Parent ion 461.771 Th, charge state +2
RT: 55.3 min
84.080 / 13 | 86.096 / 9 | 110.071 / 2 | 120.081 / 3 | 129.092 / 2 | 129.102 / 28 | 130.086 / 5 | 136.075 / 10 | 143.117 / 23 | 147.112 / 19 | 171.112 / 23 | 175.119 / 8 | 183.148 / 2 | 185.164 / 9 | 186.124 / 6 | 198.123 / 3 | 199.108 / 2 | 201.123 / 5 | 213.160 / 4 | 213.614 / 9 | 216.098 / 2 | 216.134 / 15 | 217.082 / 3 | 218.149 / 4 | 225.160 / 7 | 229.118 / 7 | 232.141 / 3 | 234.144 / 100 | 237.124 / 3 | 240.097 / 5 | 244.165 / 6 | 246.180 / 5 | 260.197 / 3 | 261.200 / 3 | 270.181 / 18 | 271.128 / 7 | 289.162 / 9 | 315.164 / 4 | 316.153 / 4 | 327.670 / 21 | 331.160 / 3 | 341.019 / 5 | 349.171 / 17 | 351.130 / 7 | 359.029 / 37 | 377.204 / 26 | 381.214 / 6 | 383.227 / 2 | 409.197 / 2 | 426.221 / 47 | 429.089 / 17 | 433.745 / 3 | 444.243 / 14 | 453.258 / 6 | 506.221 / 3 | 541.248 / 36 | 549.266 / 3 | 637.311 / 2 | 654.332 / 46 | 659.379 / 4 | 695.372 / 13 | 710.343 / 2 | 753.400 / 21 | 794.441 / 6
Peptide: KVTNVFSK (almost certain)
Formula: C42H71N11O12; Intensity explained: 29%; Bonds covered: 5 of 7; Residues whose order the peaks leave open: T3-V5
Assignments: imm K-17 at 84.080; imm F at 120.081; y1-18 at 129.102; y1-17 at 130.086; y1 at 147.112; y2-18 at 216.134; y2 at 234.144; internal-VTN at 315.164; y3 at 381.214; parent-17^2 at 453.258; y6 at 695.372; y7 at 794.441
Further peaks fit a co-eluting peptide: GLVLDHGGR/2 at m/z 462.26, with b2 at 171.112; y1 at 175.119; y2 at 232.141; b3 at 270.181; y3 at 289.162; y4 at 426.221; y5 at 541.248; y6 at 654.332; y7 at 753.400

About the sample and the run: The sample: organism: Saccharomyces cerevisiae. Digested with trypsin. Fragmentation: HCD.